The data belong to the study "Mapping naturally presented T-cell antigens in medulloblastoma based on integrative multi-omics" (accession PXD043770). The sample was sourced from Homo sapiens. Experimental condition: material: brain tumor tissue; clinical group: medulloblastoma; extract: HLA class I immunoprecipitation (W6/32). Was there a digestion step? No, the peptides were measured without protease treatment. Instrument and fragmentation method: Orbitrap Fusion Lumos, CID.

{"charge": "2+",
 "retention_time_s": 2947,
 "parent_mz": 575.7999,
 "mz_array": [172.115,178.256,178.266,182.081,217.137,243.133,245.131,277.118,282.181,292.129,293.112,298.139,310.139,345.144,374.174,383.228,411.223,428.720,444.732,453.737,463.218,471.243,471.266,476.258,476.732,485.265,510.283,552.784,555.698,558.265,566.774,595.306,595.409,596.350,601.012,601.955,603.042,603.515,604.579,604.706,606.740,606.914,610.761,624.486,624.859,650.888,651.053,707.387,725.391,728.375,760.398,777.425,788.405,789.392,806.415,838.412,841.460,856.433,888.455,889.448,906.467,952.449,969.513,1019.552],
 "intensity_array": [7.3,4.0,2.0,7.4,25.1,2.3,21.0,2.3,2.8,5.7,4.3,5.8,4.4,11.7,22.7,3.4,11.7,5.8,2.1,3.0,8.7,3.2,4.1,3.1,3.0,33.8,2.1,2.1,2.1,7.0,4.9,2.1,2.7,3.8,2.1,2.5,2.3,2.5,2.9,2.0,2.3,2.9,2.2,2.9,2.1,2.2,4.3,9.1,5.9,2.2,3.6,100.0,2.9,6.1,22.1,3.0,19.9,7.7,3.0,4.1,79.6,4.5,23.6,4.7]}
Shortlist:
#1 MIEPRTLQY - 99%
Modifications: none; Theoretical neutral mass: 1149.5852 Da
Fragment annotation: y6 (777.425), y7 (906.467), b8(2+) (485.265), a2 (217.137), b8 (969.513), b3 (374.174), b2 (245.131), b7 (841.460), y1 (182.081), y2-H2O (292.129), y8 (1019.552), y2 (310.139), y2-NH3 (293.112), y7-NH3 (889.448), int. PRTLQ (596.350), y6-NH3 (760.398), b8-H2O(2+) (476.258), y7-H2O (888.455), y7(2+) (453.737), int. IE (243.133), b6 (728.375), y7-H2O(2+) (444.732), y8(2+) (510.283)